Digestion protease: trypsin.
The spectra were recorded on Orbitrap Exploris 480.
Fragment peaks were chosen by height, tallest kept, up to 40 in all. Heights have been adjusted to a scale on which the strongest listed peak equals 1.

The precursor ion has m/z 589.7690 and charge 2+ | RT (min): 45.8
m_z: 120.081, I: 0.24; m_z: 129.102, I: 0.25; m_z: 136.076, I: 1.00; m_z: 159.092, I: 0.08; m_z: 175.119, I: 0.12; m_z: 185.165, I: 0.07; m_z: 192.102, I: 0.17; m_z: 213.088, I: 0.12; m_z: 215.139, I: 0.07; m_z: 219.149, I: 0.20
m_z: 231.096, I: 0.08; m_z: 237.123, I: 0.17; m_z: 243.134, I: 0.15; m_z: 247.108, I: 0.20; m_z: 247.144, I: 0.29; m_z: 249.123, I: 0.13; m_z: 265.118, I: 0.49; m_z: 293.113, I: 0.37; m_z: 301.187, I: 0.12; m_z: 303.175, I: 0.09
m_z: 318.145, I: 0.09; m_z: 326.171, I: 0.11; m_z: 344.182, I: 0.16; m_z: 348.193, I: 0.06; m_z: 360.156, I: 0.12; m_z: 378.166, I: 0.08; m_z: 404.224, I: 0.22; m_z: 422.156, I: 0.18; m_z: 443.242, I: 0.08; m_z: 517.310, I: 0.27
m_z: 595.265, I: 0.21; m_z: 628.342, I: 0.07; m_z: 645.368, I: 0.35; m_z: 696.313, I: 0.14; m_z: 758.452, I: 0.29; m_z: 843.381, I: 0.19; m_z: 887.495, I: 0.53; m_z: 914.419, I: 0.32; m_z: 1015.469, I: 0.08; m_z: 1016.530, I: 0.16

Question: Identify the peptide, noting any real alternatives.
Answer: YTAFTPC(+57.02)YR
P(correct): 99%
Alternatives: none

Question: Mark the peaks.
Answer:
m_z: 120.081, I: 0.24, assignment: immonium F; m_z: 129.102, I: 0.25, assignment: none; m_z: 136.076, I: 1.00, assignment: immonium Y; m_z: 159.092, I: 0.08, assignment: none; m_z: 175.119, I: 0.12, assignment: y1; m_z: 185.165, I: 0.07, assignment: none; m_z: 192.102, I: 0.17, assignment: none; m_z: 213.088, I: 0.12, assignment: none; m_z: 215.139, I: 0.07, assignment: none; m_z: 219.149, I: 0.20, assignment: none
m_z: 231.096, I: 0.08, assignment: none; m_z: 237.123, I: 0.17, assignment: a2; m_z: 243.134, I: 0.15, assignment: none; m_z: 247.108, I: 0.20, assignment: b2-H2O; m_z: 247.144, I: 0.29, assignment: none; m_z: 249.123, I: 0.13, assignment: int(FT); m_z: 265.118, I: 0.49, assignment: b2; m_z: 293.113, I: 0.37, assignment: none; m_z: 301.187, I: 0.12, assignment: none; m_z: 303.175, I: 0.09, assignment: none
m_z: 318.145, I: 0.09, assignment: b3-H2O; m_z: 326.171, I: 0.11, assignment: none; m_z: 344.182, I: 0.16, assignment: none; m_z: 348.193, I: 0.06, assignment: none; m_z: 360.156, I: 0.12, assignment: none; m_z: 378.166, I: 0.08, assignment: none; m_z: 404.224, I: 0.22, assignment: none; m_z: 422.156, I: 0.18, assignment: none; m_z: 443.242, I: 0.08, assignment: none; m_z: 517.310, I: 0.27, assignment: none
m_z: 595.265, I: 0.21, assignment: y4; m_z: 628.342, I: 0.07, assignment: none; m_z: 645.368, I: 0.35, assignment: none; m_z: 696.313, I: 0.14, assignment: y5; m_z: 758.452, I: 0.29, assignment: none; m_z: 843.381, I: 0.19, assignment: y6; m_z: 887.495, I: 0.53, assignment: none; m_z: 914.419, I: 0.32, assignment: y7; m_z: 1015.469, I: 0.08, assignment: y8; m_z: 1016.530, I: 0.16, assignment: none
Probably co-isolated: YEELQITAGR, charge 2, m/z 590.30; its peaks: b2 293.113, y3 303.175, y4 404.224, b3 422.156, y5 517.310, y6 645.368, y7 758.452, y8 887.495, y9 1016.530